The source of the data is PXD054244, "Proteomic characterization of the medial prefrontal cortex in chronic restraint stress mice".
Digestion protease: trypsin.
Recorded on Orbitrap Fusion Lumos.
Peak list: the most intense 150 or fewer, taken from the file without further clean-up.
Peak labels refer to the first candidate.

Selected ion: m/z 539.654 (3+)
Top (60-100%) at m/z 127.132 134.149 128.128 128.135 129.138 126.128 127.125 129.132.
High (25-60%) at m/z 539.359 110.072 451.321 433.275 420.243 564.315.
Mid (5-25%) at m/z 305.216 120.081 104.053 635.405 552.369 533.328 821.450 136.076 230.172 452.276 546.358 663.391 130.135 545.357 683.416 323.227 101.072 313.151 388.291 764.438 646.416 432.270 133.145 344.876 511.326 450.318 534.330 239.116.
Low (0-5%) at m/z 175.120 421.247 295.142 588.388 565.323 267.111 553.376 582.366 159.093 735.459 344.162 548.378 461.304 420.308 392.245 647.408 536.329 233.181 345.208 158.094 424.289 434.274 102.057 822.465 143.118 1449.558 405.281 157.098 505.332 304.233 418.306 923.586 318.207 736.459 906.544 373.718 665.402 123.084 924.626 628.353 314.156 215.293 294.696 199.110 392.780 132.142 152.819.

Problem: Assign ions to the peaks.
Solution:
451.321,y1 +K[+304.2071]
552.369,y2 +T
683.416,y3 +M
433.275,b1 +[+304.2071]-Q
564.315,b2 +M
663.391,b3 +V
764.438,b4 +T
821.450,b5 +G
665.402,y3-18
405.281,a1
536.329,a2
101.072,imm(Q)
104.053,imm(M)
305.216,whole tag
126.128,reporter
127.125,reporter
127.132,reporter
128.128,reporter
128.135,reporter
129.132,reporter
129.138,reporter
130.135,reporter
132.142,reporter
133.145,reporter
134.149,reporter
434.274,b1 13C
553.376,y2 13C
565.323,b2 13C

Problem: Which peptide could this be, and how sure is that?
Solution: [+304.2071]-QMVTGLMTK[+304.2071]
Probability: 0.99
Also possible: none found

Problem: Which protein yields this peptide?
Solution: Mitoguardin 2 (Miga2, Q8BK03), residues 379 to 387 (not unique: other genes encoding it, 1).

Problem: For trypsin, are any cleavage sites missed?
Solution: No, none.